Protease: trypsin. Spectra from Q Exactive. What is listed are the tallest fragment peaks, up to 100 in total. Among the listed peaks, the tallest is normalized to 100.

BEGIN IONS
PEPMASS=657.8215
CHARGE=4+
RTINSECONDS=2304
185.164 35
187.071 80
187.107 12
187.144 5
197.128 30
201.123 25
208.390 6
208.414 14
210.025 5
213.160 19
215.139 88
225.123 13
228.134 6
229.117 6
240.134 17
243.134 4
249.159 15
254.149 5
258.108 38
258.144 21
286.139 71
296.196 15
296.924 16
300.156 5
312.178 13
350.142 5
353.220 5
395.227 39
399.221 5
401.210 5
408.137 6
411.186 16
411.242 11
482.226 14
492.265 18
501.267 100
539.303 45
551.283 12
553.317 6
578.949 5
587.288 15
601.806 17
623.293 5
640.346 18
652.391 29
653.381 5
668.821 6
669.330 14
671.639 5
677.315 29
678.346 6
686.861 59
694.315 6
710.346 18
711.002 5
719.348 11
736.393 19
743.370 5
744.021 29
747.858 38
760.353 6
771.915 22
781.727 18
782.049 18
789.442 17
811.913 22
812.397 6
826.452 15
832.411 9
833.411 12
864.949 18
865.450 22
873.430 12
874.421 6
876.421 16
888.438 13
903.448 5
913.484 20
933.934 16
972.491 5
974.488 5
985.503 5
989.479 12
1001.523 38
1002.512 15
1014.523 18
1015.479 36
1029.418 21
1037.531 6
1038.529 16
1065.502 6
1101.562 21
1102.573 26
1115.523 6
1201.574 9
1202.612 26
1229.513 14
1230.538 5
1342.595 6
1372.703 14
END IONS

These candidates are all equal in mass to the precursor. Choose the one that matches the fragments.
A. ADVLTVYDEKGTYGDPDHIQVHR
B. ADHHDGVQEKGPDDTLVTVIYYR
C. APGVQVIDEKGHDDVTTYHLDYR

A

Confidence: 0.99
Peaks accounted for:
185.164 internal VL-CO
187.071 b2
187.144 internal LT-CO
197.128 internal LT-H2O
201.123 internal TV
213.160 internal VL
215.139 internal LT
228.134 internal QV
258.144 a3
286.139 b3
312.178 y2
395.227 y6^2
399.221 b4
408.137 internal YDE
411.242 y3
492.265 y8-H2O^2
501.267 y8^2
539.303 y4
587.288 y10^2
652.391 y5
668.821 y11^2
677.315 y17^3
710.346 y18^3
719.348 y12^2
744.021 y19^3
747.858 y13^2
781.727 y20^3
789.442 y6
811.913 y14^2
876.421 y15^2
933.934 y16^2
1001.523 y8
1015.479 y17^2
1115.523 y19^2
Further peaks fit a co-eluting peptide: EIGEAVGLTSTSSVSHQLR, 3+, precursor 657.68. Ions: b2 243.134, b3 300.156, y4 553.317, y7 826.452, y8 913.484, y10 1101.562, y11 1202.612